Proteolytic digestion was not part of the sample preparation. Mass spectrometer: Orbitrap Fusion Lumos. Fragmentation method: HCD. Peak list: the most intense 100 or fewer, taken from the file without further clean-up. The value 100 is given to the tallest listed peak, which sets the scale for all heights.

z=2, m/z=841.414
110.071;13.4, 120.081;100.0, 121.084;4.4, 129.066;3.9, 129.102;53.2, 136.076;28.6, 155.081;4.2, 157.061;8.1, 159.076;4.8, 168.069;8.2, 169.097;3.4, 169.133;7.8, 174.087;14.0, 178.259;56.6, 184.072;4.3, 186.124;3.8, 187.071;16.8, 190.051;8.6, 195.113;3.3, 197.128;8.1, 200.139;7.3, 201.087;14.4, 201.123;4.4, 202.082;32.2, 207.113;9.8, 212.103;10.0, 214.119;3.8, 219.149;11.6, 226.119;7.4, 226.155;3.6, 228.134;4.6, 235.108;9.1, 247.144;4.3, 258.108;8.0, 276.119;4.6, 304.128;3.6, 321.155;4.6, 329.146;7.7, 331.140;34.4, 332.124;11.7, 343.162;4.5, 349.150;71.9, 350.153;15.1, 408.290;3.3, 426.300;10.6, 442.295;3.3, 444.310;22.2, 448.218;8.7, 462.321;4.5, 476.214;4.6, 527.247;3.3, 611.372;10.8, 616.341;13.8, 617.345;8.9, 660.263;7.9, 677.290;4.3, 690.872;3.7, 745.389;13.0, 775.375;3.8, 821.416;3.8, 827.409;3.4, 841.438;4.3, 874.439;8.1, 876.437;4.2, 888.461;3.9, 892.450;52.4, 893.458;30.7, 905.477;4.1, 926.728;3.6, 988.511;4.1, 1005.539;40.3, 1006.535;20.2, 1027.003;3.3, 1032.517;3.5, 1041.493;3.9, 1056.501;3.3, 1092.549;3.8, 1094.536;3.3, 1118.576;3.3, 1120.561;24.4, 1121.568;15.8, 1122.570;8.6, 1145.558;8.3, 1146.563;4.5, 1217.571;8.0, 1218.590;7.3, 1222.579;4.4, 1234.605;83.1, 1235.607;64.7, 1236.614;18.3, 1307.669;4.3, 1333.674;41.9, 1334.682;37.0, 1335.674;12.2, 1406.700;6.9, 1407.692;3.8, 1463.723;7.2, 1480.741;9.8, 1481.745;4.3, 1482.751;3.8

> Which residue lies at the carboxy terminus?
Alanine, symbol A.

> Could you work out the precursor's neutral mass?
The m/z less the proton mass (1.00728), all multiplied by 2, is 1680.813 Da.

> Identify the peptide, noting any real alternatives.
NSFVNDIFERIAGEA
Assignment confidence: very high, 99%

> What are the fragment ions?
120.081 is immonium F | 121.084 is immonium F isotope | 129.066 is internal AG | 159.076 is internal GE-CO | 174.087 is a2 | 184.072 is b2-H2O | 186.124 is internal VN-CO | 187.071 is internal GE | 201.087 is y2-H2O | 202.082 is b2 | 207.113 is internal SF-CO | 214.119 is internal VN | 219.149 is internal FV-CO | 235.108 is internal SF | 247.144 is internal FV | 258.108 is y3-H2O | 276.119 is y3 | 321.155 is a3 | 329.146 is y4-H2O | 331.140 is b3-H2O | 332.124 is b3-NH3 | 343.162 is internal NDI | 349.150 is b3 | 350.153 is b3 isotope | 448.218 is b4 | 476.214 is internal FVND | 616.341 is y6 | 617.345 is y6 isotope | 660.263 is b6-NH3 | 677.290 is b6 | 745.389 is y7 | 874.439 is y8-H2O | 892.450 is y8 | 893.458 is y8 isotope | 988.511 is y9-NH3 | 1005.539 is y9 | 1006.535 is y9 isotope | 1120.561 is y10 | 1121.568 is y10 isotope | 1122.570 is y10 2nd isotope | 1217.571 is y11-NH3 | 1222.579 is b10 | 1234.605 is y11 | 1235.607 is y11 isotope | 1236.614 is y11 2nd isotope | 1333.674 is y12 | 1334.682 is y12 isotope | 1335.674 is y12 2nd isotope | 1406.700 is b12 | 1407.692 is b12 isotope | 1463.723 is b13 | 1480.741 is y13 | 1481.745 is y13 isotope | 1482.751 is y13 2nd isotope

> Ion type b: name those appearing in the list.
b2, b3, b4, b6, b10, b12 and b13.

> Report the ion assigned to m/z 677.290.
At m/z 677.290: b6, corresponding to the first 6 residues (NSFVND), charge 1+.

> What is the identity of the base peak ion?
The peak at m/z 120.081 comes from immonium F, that is, the immonium ion of phenylalanine.